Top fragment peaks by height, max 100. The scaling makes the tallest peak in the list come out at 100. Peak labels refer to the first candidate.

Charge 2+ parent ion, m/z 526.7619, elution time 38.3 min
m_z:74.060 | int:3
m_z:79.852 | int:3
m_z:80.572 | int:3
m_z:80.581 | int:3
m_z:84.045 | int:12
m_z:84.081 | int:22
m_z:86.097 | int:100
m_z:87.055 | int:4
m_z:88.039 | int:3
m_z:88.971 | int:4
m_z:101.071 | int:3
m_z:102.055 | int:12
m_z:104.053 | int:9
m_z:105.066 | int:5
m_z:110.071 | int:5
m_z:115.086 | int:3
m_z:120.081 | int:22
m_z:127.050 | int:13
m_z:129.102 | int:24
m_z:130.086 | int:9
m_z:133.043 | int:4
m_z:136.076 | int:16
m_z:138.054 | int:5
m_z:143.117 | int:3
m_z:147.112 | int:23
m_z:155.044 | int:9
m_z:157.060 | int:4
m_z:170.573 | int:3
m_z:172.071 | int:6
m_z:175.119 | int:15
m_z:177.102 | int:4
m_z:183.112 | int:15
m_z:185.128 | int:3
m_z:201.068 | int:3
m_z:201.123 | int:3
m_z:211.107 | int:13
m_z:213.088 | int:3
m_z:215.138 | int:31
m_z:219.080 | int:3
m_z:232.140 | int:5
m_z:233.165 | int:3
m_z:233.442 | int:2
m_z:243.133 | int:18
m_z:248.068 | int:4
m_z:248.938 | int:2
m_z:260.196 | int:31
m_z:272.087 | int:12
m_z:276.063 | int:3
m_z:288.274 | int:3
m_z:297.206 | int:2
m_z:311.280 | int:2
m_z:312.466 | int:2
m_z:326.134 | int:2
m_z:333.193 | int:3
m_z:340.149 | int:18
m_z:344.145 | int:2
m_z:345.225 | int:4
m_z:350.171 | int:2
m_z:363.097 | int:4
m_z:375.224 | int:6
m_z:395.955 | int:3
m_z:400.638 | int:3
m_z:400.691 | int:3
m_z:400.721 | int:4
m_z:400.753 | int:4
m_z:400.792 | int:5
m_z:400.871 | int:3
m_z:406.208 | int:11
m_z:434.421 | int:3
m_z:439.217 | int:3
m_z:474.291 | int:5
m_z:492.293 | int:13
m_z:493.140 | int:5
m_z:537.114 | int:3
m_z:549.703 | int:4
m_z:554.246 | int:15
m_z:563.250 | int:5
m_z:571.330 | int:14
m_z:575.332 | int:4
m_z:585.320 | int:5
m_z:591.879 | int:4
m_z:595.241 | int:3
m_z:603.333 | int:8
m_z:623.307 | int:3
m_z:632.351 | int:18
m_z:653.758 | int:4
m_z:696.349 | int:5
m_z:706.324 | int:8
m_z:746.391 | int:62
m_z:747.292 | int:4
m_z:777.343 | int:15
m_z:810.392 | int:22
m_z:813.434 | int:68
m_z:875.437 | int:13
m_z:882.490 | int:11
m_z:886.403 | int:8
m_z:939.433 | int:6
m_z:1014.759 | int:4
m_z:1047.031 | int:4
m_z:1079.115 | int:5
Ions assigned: 86.097 imm(L/I), 746.391 y7-CH4SO, 215.138 a2, 120.081 imm(F), 810.392 y7, 340.149 b3-NH3, 243.133 b2, 632.351 y6-CH4SO, 175.119 y1, 492.293 y4, 875.437 y8-CH4SO, 102.055 imm(E), 84.045 imm(E-H2O), 104.053 imm(M), 939.433 y8, 232.140 y2, 696.349 y6, 345.225 y3, 87.055 imm(N), 575.332 y5-CH4SO
ID: LENGM[Oxidation]FLGR (near certain, 99%)
Mods: oxidation on M5
Formula: C45H73N13O14S
Mass error: -2.7 ppm
Backbone bonds with an ion: 7 of 8
Source protein: Derlin (C4QDC9)
Location: 88-96
Species: Schistosoma mansoni
Residues whose order the peaks leave open: G4-M5

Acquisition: Sample species: Schistosoma mansoni. Recorded for this sample: material: esophageal fragment of adult worm; time: adult, 45 days after mouse infection. Digestion of the proteins employed trypsin. Spectra from Q Exactive HF.